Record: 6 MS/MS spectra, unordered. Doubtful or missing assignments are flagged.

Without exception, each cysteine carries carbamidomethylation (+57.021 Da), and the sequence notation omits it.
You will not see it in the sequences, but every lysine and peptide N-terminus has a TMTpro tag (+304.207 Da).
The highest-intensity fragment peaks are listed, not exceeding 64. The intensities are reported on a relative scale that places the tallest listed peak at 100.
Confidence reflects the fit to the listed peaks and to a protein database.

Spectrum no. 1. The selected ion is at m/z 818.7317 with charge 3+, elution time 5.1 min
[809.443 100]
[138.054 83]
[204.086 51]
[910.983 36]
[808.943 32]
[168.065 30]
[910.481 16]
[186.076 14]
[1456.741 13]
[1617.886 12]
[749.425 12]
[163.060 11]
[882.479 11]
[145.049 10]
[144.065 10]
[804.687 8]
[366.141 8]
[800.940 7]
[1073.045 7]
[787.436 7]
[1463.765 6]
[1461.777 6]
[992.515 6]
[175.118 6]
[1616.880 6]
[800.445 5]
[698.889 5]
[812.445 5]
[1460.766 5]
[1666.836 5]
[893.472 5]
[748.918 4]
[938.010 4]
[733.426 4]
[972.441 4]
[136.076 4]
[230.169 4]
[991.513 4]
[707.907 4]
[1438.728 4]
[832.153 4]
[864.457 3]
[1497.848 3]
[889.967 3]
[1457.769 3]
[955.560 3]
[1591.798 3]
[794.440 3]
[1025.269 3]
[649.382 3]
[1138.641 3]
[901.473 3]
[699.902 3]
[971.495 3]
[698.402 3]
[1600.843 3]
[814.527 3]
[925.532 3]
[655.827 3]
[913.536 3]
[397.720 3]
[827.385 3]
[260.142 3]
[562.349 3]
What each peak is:
y1+ +R: 175.118
b3+ +GSL: 562.349
b4+ +S: 649.382
b5+ +Y: 812.445
b6+ +L: 925.532
b8+ +NV: 1138.641
b5-H2O+: 794.440
HexNAc fragment oxonium: 138.054
HexNAc fragment oxonium: 144.065
HexNAc-2H2O oxonium: 168.065
HexNAc-H2O oxonium: 186.076
HexNAc oxonium: 204.086
HexHexNAc oxonium: 366.141
Y1++: 808.943
Y2++: 910.481
Y3++: 991.513
Y1+: 1616.880
imm(Y): 136.076
Candidate sequences:
#1 GSLSYLNVTR, glycosylated (about 1038 Da of glycan, composition uncertain), taking the precursor as the M+2 isotope peak | 90%

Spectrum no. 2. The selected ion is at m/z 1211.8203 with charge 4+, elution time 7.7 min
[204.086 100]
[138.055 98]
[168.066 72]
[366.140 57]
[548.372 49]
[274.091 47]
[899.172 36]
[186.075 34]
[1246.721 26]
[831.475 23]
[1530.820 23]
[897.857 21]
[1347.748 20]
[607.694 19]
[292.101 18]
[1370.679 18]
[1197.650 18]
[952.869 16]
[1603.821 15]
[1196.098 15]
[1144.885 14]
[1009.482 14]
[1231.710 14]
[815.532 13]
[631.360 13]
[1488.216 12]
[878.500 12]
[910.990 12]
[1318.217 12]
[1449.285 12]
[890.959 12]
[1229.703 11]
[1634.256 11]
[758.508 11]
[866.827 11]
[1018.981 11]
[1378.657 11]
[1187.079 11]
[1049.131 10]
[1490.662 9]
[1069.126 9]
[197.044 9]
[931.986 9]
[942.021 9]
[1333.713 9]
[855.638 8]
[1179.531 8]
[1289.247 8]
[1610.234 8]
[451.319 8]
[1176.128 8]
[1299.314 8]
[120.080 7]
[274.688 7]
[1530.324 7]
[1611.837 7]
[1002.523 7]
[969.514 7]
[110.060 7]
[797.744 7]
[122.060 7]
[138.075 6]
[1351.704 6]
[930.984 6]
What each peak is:
y1+ +K: 451.319
y2+ +P: 548.372
y2++: 274.688
y4+ +PL: 758.508
y5+ +G: 815.532
y9+: 1231.710
HexNAc fragment oxonium: 138.055
HexNAc-2H2O oxonium: 168.066
HexNAc-H2O oxonium: 186.075
HexNAc oxonium: 204.086
HexHexNAc oxonium: 366.140
Y1++: 1347.748
Y2++: 1449.285
Y3++: 1530.324
Y3++ iso1: 1530.820
Candidate sequences:
#1 LHINHNNLTESVGPLPK with an N-glycan of about 2353 Da, composition not settled | 90%

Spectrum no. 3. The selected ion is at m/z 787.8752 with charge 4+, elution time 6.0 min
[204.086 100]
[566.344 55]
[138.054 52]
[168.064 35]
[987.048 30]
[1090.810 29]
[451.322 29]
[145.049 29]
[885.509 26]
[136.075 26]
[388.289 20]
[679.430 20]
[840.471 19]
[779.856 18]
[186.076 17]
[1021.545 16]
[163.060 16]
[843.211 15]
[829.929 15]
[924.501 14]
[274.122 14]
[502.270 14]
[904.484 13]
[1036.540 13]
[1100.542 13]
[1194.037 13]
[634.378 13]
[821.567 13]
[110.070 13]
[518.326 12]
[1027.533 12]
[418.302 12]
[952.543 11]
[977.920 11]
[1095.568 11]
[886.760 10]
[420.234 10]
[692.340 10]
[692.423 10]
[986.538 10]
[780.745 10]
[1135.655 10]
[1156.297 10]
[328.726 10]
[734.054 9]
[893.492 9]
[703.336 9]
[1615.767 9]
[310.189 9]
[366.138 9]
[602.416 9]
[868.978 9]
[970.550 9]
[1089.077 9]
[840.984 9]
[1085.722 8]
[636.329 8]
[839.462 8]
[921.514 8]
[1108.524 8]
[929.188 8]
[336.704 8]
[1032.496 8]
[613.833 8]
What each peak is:
y1+ +K: 451.322
y2+ +D: 566.344
y3+ +I: 679.430
y4+ +C: 839.462
y4++: 420.234
y5+ +I: 952.543
b2+ +NV: 518.326
HexNAc fragment oxonium: 138.054
HexNAc-2H2O oxonium: 168.064
HexNAc-H2O oxonium: 186.076
HexNAc oxonium: 204.086
HexHexNAc oxonium: 366.138
Y0++: 885.509
Y1++: 987.048
IC internal: 274.122
Candidate sequences:
#1 N(HexNAc2Hex6)VTAQICIDK | 90%

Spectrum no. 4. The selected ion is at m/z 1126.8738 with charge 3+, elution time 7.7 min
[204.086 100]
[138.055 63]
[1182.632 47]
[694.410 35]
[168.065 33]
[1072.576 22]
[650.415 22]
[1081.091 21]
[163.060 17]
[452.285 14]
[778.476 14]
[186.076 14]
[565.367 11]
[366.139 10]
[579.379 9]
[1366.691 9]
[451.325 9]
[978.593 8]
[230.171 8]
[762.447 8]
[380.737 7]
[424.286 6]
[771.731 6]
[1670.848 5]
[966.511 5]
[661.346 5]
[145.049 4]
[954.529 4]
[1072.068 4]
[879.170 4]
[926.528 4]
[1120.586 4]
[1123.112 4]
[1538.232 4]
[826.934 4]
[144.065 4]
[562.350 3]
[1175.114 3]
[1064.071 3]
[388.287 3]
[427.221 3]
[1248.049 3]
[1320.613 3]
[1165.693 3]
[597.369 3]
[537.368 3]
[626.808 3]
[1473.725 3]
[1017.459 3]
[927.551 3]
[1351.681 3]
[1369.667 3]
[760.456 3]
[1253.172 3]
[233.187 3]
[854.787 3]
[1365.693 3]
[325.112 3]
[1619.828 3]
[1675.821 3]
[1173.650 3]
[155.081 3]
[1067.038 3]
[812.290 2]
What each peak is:
y1+ +K: 451.325
y2+ +Q: 579.379
y3+ +A: 650.415
y4+ +Q: 778.476
y6+ +SI: 978.593
b1+ +F: 452.285
b2+ +L: 565.367
b3+ +E: 694.410
b5+ +PY: 954.529
y2-NH3+: 562.350
b9-H2O+: 1365.693
b9-NH3+: 1366.691
a1+: 424.286
a2+: 537.368
a5+: 926.528
HexNAc fragment oxonium: 138.055
HexNAc fragment oxonium: 144.065
HexNAc-2H2O oxonium: 168.065
HexNAc-H2O oxonium: 186.076
HexNAc oxonium: 204.086
HexHexNAc oxonium: 366.139
Y0++: 1081.091
Y1++: 1182.632
Candidate sequences:
#1 FLEPYN(HexNAc2Hex5)DSIQAQK at M+1 | 90%

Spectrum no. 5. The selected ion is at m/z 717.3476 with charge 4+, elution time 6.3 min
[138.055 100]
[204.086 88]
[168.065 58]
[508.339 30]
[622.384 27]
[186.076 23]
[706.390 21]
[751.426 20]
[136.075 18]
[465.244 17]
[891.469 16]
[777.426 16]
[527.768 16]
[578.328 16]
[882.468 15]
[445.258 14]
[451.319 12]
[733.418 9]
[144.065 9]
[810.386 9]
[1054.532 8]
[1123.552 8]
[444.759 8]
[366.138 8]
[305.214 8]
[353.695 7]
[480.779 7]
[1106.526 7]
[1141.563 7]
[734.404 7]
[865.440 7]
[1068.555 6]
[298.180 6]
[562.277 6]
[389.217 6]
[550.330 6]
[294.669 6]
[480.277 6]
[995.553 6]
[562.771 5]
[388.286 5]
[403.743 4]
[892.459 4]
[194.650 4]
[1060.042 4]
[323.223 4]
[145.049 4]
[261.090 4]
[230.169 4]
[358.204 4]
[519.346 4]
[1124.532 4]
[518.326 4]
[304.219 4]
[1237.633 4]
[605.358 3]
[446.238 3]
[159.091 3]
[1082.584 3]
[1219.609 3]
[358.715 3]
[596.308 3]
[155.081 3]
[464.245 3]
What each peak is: -
Candidate sequences: no peptide assigned

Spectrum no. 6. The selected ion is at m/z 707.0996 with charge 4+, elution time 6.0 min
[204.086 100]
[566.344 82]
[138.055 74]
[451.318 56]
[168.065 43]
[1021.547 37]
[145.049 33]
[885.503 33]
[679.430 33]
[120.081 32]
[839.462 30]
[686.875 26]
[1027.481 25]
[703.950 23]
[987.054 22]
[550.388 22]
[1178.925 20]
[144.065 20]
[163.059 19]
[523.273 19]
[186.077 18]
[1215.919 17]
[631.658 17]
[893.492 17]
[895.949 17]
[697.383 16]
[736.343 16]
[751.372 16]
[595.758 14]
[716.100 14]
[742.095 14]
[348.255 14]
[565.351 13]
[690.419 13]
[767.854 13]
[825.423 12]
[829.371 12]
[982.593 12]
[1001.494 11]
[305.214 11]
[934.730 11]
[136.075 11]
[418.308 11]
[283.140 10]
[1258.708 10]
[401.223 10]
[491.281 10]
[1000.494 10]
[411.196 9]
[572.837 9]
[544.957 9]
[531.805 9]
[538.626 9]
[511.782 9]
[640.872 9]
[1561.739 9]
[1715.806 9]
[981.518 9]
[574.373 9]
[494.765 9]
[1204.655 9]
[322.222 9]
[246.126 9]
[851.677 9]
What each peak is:
y1+ +K: 451.318
y2+ +D: 566.344
y3+ +I: 679.430
y4+ +C: 839.462
b4+: 690.419
b8+: 1204.655
y6-H2O++: 531.805
HexNAc fragment oxonium: 138.055
HexNAc fragment oxonium: 144.065
HexNAc-2H2O oxonium: 168.065
HexNAc-H2O oxonium: 186.077
HexNAc oxonium: 204.086
Y0++: 885.503
Y1++: 987.054
cleaved tag: 305.214
Candidate sequences:
#1 N(HexNAc2Hex4)VTAQICIDK at M+1 | 90%

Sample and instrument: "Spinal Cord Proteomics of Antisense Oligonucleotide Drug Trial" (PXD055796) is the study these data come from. Species: Homo sapiens. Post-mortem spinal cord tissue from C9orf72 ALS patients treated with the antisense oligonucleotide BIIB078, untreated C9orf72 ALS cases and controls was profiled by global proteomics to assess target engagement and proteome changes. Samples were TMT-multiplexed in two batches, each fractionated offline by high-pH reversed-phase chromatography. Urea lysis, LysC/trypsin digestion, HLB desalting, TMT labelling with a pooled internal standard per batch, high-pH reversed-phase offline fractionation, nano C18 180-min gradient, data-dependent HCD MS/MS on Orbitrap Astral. Conditions of this sample: run type: fraction series; material: spinal cord tissue; extract: high-pH reversed-phase peptide fraction; fraction: 87. The proteins underwent trypsin digestion. MS/MS on Orbitrap Astral, fragmentation by HCD.